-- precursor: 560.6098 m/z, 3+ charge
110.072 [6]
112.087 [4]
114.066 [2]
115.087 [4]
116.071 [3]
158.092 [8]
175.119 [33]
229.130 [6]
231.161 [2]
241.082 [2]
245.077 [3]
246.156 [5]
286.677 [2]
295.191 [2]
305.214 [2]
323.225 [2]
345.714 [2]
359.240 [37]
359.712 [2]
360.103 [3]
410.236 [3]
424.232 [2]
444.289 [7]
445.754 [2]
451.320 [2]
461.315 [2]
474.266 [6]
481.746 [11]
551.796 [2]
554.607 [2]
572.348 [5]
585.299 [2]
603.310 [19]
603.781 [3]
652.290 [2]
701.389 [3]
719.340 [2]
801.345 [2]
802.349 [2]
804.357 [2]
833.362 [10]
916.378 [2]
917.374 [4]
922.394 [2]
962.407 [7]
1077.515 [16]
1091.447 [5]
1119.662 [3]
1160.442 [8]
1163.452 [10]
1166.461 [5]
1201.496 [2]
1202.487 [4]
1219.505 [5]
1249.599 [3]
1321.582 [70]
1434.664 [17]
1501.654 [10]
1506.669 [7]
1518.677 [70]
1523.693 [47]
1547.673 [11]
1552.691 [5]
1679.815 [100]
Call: [+304.2071]-RQEEDDEDIAR - 99%
Modifications: a TMTpro tag on the N-terminus | Elemental formula: C61[13C]7H111N19[15N]2O28 | Calculated monoisotopic mass: 1678.8083 Da | Explained intensity: 63% | Source protein: Coiled-coil domain-containing protein 50 isoform X1 (CCDC50, A0A9F5IZL6) | Protein's organism: Python bivittatus | Residues the ladder does not order: none
Assigned peaks:
110.072 [6] <?>
112.087 [4] <R-NH3 immonium>
114.066 [2] <?>
115.087 [4] <?>
116.071 [3] <?>
158.092 [8] <y1-NH3+>
175.119 [33] <y1+>
229.130 [6] <y2-NH3+>
231.161 [2] <b1++>
241.082 [2] <?>
245.077 [3] <internal-ED>
246.156 [5] <y2+>
286.677 [2] <b2-NH3++>
295.191 [2] <b2++>
305.214 [2] <whole tag>
323.225 [2] <?>
345.714 [2] <?>
359.240 [37] <y3+>
359.712 [2] <b3++>
360.103 [3] <internal-EDD>
410.236 [3] <?>
424.232 [2] <b4++>
444.289 [7] <?>
445.754 [2] <?>
451.320 [2] <?>
461.315 [2] <b1+>
474.266 [6] <y4+>
481.746 [11] <b5++>
551.796 [2] <?>
554.607 [2] <prec-H2O+++>
572.348 [5] <b2-NH3+>
585.299 [2] <y5-H2O+>
603.310 [19] <y5+>
603.781 [3] <b7++>
652.290 [2] <b8-H2O++>
701.389 [3] <b3-NH3+>
719.340 [2] <?>
801.345 [2] <?>
802.349 [2] <?>
804.357 [2] <?>
833.362 [10] <y7+>
916.378 [2] <?>
917.374 [4] <?>
922.394 [2] <?>
962.407 [7] <y8+>
1077.515 [16] <b6+>
1091.447 [5] <y9+>
1119.662 [3] <?>
1160.442 [8] <?>
1163.452 [10] <?>
1166.461 [5] <?>
1201.496 [2] <y10-H2O+>
1202.487 [4] <y10-NH3+>
1219.505 [5] <y10+>
1249.599 [3] <?>
1321.582 [70] <b8+>
1434.664 [17] <b9+>
1501.654 [10] <?>
1506.669 [7] <?>
1518.677 [70] <?>
1523.693 [47] <?>
1547.673 [11] <?>
1552.691 [5] <?>
1679.815 [100] <prec+>

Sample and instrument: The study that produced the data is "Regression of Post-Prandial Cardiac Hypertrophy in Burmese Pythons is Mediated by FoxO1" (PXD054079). Sampled organism(s): Python bivittatus. Proteins were subjected to digestion with trypsin. The peptides were measured on Q Exactive HF-X. Note that fragments of known charge are reported as if singly charged.